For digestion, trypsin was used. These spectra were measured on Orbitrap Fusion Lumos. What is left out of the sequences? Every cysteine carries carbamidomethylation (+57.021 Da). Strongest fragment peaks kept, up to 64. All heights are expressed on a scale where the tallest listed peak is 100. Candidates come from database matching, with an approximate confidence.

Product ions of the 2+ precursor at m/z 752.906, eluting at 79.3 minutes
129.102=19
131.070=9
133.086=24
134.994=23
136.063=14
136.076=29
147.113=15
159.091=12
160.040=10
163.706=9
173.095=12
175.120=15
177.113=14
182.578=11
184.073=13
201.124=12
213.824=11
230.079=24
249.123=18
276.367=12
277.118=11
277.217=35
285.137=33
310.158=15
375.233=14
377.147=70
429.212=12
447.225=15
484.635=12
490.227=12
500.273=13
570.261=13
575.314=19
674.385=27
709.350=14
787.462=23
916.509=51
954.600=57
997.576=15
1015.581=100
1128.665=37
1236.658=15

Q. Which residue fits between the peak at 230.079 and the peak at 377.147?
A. The spacing of 147.068 matches phenylalanine (F), whose residue mass is 147.068.

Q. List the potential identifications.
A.
1. NDFIVELVEASLR: almost certain

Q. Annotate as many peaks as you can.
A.
1015.581  y9
377.147  b3
916.509  y8
1128.665  y10
674.385  y6
230.079  b2
787.462  y7
575.314  y5
175.120  y1
997.576  y9-H2O
375.233  y3
490.227  b4
201.124  SL internal

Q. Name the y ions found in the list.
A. y1, y3, y5, y6, y7, y8, y9 and y10.

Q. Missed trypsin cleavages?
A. No.

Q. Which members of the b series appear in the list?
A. b2, b3 and b4.